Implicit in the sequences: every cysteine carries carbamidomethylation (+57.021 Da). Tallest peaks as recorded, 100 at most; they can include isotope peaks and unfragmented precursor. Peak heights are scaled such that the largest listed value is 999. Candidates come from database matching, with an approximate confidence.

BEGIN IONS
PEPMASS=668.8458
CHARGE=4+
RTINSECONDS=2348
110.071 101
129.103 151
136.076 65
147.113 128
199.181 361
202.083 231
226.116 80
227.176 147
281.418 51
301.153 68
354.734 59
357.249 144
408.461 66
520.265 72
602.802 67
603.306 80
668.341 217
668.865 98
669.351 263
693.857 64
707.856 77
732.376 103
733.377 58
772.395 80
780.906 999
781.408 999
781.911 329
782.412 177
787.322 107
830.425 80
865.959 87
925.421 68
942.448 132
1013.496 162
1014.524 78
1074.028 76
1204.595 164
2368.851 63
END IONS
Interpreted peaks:
147.113  y1
357.249  y3
732.376  y12^2
780.906  y13^2
865.959  y15^2
227.176  b2
942.448  b9
1013.496  b10
129.103  y1-H2O
772.395  y13-NH3^2
925.421  b9-NH3
199.181  a2
202.083  internal-SN
226.116  internal-QP
301.153  internal-SNV
110.071  immonium H
781.408  y13^2 iso1
781.911  y13^2 iso2
782.412  y13^2 iso3
Rank 1: LLSNVEGDNAVPMQHNNRPTQPLK (fairly high)
Modifications: none; Formula: C113H186N36O37S; Precursor error: +1.5 ppm; Matched intensity: 72%; Bonds covered: 7 of 23; Protein match: Carbonic anhydrase 1 (CA1, P00915); Residues: 230-253; Measured neutral mass: 2671.354 Da; Specificity: one end was not made by the enzyme; Order not shown by the fragments: S3-N9, M13-Q21, P22-L23

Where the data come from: Sample species: Homo sapiens. Recorded for this sample: material: hemodialysis membrane eluate; clinical group: end stage renal disease; treatment: hemodialysis; extract: chaotropic buffer elution; time: day 9; method: Orbitrap Exploris 480 with FAIMS. Digestion: trypsin. Note that fragmentation was by HCD.